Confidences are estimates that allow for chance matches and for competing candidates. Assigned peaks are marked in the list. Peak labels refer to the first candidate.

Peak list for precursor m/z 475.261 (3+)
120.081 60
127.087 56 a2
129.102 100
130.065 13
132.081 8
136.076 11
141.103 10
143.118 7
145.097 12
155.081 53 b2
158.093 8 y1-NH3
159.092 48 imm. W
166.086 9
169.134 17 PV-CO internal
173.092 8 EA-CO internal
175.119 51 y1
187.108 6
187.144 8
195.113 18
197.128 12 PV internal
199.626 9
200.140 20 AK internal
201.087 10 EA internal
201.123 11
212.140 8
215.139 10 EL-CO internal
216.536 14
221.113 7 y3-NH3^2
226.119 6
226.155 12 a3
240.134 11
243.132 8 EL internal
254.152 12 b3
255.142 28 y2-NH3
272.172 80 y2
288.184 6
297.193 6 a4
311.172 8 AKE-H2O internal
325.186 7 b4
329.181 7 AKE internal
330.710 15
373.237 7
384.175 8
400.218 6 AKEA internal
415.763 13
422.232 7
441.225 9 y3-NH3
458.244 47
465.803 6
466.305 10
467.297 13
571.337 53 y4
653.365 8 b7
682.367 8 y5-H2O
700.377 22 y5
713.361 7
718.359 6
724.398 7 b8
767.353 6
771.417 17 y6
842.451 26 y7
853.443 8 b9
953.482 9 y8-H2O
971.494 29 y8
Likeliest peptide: GPVAKEAAELWPR
Confidence: 99%
Mods: none
Calculated mass: 1422.7619 Da
Cleavages seen: 10 of 12
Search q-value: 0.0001
Termini: one end was not made by the enzyme

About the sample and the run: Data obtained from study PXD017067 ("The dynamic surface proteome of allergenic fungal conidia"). Experimental condition: organism: Alternaria alternata; material: resting conidia. Digestion protease: trypsin. The instrument used was Q Exactive.